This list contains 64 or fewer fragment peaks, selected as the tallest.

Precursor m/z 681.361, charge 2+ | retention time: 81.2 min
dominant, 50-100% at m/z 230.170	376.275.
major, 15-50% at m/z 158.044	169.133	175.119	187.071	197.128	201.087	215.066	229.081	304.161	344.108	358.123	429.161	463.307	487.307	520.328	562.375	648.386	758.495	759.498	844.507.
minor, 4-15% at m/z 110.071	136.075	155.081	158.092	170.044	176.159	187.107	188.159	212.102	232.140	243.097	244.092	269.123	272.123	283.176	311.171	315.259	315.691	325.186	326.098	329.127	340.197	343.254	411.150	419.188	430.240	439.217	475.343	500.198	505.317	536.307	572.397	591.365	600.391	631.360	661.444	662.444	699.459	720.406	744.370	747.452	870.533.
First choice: [TMT6plex]-LGSLVEN[Deamidated]N[Deamidated]ER
Chance of being right: 80%
Alternative assignments: none in contention
Assigned peaks: 158.09 = y1-17; 175.12 = y1; 230.17 = whole tag; 304.16 = y2; 315.26 = a1; 343.25 = b1; 419.19 = y3; 487.31 = b3; 572.40 = a4; 600.39 = b4; 699.46 = b5

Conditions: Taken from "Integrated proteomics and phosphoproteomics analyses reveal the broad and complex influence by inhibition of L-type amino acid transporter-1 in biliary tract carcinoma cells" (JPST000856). The sample was taken from Homo sapiens. Recorded for this sample: strain: KKU-213; material: biliary tract cancer cells; extract: whole proteome. Proteolysis was carried out with trypsin. Data acquired on Q Exactive.